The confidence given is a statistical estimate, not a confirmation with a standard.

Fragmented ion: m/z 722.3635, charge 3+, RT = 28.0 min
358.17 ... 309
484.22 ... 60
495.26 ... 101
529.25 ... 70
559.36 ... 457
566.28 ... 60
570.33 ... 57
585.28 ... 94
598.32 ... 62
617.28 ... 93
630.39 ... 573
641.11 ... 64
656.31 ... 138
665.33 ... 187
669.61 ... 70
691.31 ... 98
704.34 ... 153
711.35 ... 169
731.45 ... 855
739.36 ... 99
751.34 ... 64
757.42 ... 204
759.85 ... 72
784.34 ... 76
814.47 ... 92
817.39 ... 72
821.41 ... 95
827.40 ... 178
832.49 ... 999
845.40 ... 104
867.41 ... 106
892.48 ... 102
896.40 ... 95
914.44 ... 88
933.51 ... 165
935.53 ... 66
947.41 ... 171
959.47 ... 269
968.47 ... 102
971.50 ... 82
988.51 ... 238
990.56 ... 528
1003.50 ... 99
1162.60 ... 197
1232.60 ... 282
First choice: EVASKTNDSAGDGTTTASILAR, strong, 90%
PTMs: none; Calculated monoisotopic mass: 2164.0608 Da; Mass error: +3.6 ppm; Explained intensity: 51%; Bond coverage: 7 of 21; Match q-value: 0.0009; Observed mass: 2164.069 Da
Peak labels:
358.17 ... 309 = unassigned
484.22 ... 60 = unassigned
495.26 ... 101 = unassigned
529.25 ... 70 = unassigned
559.36 ... 457 = y5
566.28 ... 60 = unassigned
570.33 ... 57 = unassigned
585.28 ... 94 = unassigned
598.32 ... 62 = b6-H2O
617.28 ... 93 = unassigned
630.39 ... 573 = y6
641.11 ... 64 = unassigned
656.31 ... 138 = unassigned
665.33 ... 187 = unassigned
669.61 ... 70 = unassigned
691.31 ... 98 = unassigned
704.34 ... 153 = unassigned
711.35 ... 169 = unassigned
731.45 ... 855 = y7
739.36 ... 99 = unassigned
751.34 ... 64 = unassigned
757.42 ... 204 = unassigned
759.85 ... 72 = b16-NH3++
784.34 ... 76 = unassigned
814.47 ... 92 = y8-H2O
817.39 ... 72 = y17-NH3++
821.41 ... 95 = unassigned
827.40 ... 178 = b8-H2O
832.49 ... 999 = y8
845.40 ... 104 = b8
867.41 ... 106 = unassigned
892.48 ... 102 = unassigned
896.40 ... 95 = unassigned
914.44 ... 88 = b9-H2O
933.51 ... 165 = unassigned
935.53 ... 66 = unassigned
947.41 ... 171 = unassigned
959.47 ... 269 = unassigned
968.47 ... 102 = unassigned
971.50 ... 82 = unassigned
988.51 ... 238 = unassigned
990.56 ... 528 = y10
1003.50 ... 99 = unassigned
1162.60 ... 197 = y12
1232.60 ... 282 = unassigned

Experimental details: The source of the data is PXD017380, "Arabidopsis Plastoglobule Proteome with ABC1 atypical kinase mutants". The sample was sourced from Arabidopsis thaliana. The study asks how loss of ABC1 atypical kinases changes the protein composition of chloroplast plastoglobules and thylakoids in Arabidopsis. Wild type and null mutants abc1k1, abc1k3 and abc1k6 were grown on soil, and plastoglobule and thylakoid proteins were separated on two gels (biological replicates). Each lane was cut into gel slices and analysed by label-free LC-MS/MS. Sample details: strain: Col-0; time: 2.5 weeks growth; medium: soil, 16 hour photoperiod. Peptides were generated by digestion with trypsin. Mass spectrometer: Q Exactive.